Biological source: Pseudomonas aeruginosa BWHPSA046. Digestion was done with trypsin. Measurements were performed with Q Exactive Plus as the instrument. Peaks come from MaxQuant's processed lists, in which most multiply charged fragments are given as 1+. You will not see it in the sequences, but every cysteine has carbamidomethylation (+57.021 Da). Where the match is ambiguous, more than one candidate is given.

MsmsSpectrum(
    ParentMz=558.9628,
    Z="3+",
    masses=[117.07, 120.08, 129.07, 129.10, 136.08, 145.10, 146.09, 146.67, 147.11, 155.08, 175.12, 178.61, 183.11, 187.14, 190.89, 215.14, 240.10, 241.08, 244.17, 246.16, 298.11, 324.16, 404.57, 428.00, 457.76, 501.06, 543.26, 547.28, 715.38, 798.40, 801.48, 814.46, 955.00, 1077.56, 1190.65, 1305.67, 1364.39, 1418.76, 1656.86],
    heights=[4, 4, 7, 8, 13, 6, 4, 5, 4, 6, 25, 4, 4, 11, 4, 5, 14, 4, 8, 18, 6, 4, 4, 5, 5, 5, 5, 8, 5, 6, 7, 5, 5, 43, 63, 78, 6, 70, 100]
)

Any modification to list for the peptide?
No, nothing to report.

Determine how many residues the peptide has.
13 amino acid residues.

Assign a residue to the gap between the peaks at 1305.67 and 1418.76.
Spacing 113.09 -> leucine or isoleucine (L/I), residue mass 113.08.

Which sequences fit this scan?
QQLDLYVCQRPVR 99%

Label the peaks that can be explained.
175.12 (y1), 457.76 (y7++), 1077.56 (y8), 1190.65 (y9), 1305.67 (y10), 1418.76 (y11), 798.40 (y6-NH3), 240.10 (b2-NH3), 136.08 (Y immonium)

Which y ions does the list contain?
y1, y7, y8, y9, y10 and y11.

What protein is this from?
Isocitrate dehydrogenase [NADP] (icd, Q02NB5), residues 122 to 134.

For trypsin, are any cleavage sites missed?
None.

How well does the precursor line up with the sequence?
The expected m/z is 558.9630, making the error -0.4 ppm.